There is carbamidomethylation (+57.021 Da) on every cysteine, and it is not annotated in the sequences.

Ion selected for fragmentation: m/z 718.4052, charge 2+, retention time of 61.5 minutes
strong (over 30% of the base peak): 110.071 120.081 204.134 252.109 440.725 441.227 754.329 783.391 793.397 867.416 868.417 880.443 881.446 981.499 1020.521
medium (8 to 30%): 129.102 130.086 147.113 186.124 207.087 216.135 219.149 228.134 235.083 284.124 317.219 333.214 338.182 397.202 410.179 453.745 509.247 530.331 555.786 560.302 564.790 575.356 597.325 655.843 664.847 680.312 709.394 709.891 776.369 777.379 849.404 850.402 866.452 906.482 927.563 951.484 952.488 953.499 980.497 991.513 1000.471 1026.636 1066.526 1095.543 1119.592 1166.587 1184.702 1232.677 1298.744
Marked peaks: {"110.071": "imm(H)", "129.102": "y1-H2O", "130.086": "y1-NH3", "147.113": "y1", "186.124": "y2-H2O", "204.134": "y2", "235.083": "b2-NH3", "252.109": "b2", "317.219": "y3", "397.202": "b8 2+", "410.179": "b4", "453.745": "b9 2+", "509.247": "b5", "530.331": "y5", "560.302": "b11 2+", "680.312": "b7", "709.394": "prec-H2O 2+", "709.891": "prec-NH3 2+", "776.369": "b8-NH3", "793.397": "b8", "906.482": "b9", "927.563": "y9", "1020.521": "b10", "1026.636": "y10", "1119.592": "b11", "1184.702": "y12", "1232.677": "b12", "1298.744": "y13"}
Hits:
1. HNSAVNGLINVIGK (confidence 0.99)
Mass error: +1.1 ppm; Intensity explained: 38%; Bond coverage: 11 of 13; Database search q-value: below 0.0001; Observed mass: 1434.796 Da; Stretches of unproven order: S3-A4, N6-G7

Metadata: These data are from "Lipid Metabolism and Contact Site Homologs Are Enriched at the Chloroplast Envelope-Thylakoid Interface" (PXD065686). The biological source of the sample is Lathyrus oleraceus. Recorded for this sample: material: chloroplast membrane fraction; extract: sucrose gradient membrane fraction, in-gel tryptic digest. The proteins had been digested by trypsin. Tandem mass spectra were obtained on Orbitrap Eclipse.